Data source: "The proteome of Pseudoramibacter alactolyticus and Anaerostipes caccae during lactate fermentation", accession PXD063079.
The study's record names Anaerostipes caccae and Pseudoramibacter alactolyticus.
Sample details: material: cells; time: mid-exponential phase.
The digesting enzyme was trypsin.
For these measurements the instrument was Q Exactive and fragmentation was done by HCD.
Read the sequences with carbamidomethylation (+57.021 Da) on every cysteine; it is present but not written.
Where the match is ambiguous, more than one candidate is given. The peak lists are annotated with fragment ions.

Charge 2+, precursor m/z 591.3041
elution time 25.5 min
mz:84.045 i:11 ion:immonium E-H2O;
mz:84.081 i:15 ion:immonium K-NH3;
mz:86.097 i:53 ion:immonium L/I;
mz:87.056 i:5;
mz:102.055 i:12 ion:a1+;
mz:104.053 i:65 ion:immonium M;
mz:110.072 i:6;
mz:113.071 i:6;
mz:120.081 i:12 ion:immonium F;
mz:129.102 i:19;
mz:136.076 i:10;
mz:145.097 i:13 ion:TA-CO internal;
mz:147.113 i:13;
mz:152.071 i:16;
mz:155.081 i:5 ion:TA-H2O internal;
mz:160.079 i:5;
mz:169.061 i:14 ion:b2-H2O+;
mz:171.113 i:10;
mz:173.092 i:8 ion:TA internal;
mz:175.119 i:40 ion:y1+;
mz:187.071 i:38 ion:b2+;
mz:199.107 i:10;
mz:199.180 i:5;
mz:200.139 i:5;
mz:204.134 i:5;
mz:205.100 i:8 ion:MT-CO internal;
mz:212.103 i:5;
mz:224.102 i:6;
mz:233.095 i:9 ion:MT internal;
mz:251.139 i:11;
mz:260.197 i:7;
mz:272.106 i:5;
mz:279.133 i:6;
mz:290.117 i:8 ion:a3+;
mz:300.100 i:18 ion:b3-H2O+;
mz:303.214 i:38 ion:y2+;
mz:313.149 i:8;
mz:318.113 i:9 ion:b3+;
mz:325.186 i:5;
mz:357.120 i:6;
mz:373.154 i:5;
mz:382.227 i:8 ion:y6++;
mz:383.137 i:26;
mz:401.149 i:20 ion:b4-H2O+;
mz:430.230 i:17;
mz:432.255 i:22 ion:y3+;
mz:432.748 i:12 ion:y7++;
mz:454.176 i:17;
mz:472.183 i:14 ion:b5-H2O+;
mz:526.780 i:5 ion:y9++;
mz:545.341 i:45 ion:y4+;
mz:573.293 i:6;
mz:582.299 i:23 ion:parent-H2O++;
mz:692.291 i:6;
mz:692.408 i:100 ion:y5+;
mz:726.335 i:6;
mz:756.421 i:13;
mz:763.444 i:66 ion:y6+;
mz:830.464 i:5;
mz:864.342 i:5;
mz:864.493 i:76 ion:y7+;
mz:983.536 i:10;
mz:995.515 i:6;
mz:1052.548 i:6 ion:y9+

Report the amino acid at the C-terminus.
R = arginine.

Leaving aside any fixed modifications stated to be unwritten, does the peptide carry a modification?
None.

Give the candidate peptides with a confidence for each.
EGMTAFLEKR (near certain, 99%)

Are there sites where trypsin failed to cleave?
1 missed: after K9.

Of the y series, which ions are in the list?
y1, y2, y3, y4, y5, y6, y7 and y9.

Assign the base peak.
m/z 692.408 is identified as y5+, representing the last 5 residues (FLEKR), charge 1+.

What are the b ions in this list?
b2 and b3.